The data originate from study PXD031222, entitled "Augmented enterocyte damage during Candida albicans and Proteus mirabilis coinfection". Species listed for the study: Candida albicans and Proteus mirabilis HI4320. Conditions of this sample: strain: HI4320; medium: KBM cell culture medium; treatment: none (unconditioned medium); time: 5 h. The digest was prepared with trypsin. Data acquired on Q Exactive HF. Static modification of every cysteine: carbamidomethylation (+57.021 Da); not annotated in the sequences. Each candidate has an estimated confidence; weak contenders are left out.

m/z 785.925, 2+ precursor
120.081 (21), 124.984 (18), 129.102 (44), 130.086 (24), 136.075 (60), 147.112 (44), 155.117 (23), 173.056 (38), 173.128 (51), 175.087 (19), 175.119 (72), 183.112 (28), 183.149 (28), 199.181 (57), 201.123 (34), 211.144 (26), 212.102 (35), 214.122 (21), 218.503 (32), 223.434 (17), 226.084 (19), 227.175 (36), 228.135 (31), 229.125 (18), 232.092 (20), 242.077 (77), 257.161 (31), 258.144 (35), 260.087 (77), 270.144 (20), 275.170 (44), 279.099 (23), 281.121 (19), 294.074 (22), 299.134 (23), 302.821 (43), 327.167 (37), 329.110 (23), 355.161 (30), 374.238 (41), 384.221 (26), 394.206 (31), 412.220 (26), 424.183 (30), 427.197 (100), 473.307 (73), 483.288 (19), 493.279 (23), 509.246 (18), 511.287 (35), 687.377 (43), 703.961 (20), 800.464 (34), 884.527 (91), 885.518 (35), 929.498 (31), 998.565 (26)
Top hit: DGSISLNPNSIVVQK (high, 99%)
Theoretical neutral mass: 1569.8362 Da; Explained intensity: 40%; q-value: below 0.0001; Protein match: Phage protein (PMI0510, B4EV43); Position in protein: 48-62; Organism: Proteus mirabilis
Peak labels:
m/z 129.102: y_1-H2O
m/z 130.086: y_1-NH3
m/z 147.112: y_1
m/z 173.056: b_2
m/z 232.092: a_3
m/z 242.077: b_3-H2O
m/z 257.161: y_2-H2O
m/z 258.144: y_2-NH3
m/z 260.087: b_3
m/z 275.170: y_2
m/z 281.121: internal-PNS-H2O
m/z 299.134: internal-PNS
m/z 355.161: b_4-H2O
m/z 374.238: y_3
m/z 412.220: internal-SLNP
m/z 473.307: y_4
m/z 511.287: internal-PNSIV
m/z 884.527: y_8
m/z 998.565: y_9